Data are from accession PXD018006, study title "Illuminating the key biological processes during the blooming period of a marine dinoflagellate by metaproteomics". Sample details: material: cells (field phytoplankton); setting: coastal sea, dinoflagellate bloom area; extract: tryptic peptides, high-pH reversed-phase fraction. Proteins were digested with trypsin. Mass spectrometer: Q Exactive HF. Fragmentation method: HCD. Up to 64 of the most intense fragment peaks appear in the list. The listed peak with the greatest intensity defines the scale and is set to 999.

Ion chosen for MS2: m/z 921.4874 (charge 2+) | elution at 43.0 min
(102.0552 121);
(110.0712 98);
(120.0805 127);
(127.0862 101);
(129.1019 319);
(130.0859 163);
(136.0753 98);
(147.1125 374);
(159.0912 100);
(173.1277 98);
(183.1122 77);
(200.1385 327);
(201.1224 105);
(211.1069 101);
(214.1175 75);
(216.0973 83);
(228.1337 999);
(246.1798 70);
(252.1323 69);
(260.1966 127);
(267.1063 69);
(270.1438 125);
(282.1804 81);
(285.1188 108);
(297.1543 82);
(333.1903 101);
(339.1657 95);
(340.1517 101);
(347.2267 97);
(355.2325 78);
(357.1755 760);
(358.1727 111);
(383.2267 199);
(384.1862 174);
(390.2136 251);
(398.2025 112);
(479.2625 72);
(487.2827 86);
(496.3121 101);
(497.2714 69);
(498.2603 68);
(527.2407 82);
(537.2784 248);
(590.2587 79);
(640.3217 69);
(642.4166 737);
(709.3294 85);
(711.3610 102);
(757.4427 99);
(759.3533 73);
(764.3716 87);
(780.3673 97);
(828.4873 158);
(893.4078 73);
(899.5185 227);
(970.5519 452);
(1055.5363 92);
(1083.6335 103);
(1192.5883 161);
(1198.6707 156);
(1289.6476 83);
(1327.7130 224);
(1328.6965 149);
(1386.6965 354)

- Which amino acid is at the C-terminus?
  Lysine, K.

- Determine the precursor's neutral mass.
  Evaluating 2 × (m/z − 1.00728) gives 1840.960 Da.

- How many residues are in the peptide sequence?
  It has 19 residues.

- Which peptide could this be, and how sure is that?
  VGGTSIEDIAAADPTAIIK (good, 90%)

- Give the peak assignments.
  102.0552 (immonium E), 129.1019 (a2), 130.0859 (y1-NH3), 147.1125 (y1), 214.1175 (b3), 216.0973 (internal GGT), 252.1323 (internal PTA-H2O), 260.1966 (y2), 270.1438 (internal PTA), 297.1543 (b4-H2O), 383.2267 (internal PTAI), 384.1862 (b5-H2O), 496.3121 (internal PTAII), 497.2714 (b6-H2O), 642.4166 (y6), 757.4427 (y7), 759.3533 (b8), 828.4873 (y8), 899.5185 (y9), 970.5519 (y10), 1083.6335 (y11), 1198.6707 (y12), 1327.7130 (y13)

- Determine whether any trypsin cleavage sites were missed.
  No.

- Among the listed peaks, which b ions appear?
  b3 and b8.

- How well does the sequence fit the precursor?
  The mass error is -9.7 ppm, as the calculated m/z is 921.4964.

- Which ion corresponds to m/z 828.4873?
  m/z 828.4873: y8, the last 8 residues (ADPTAIIK), charge 1+.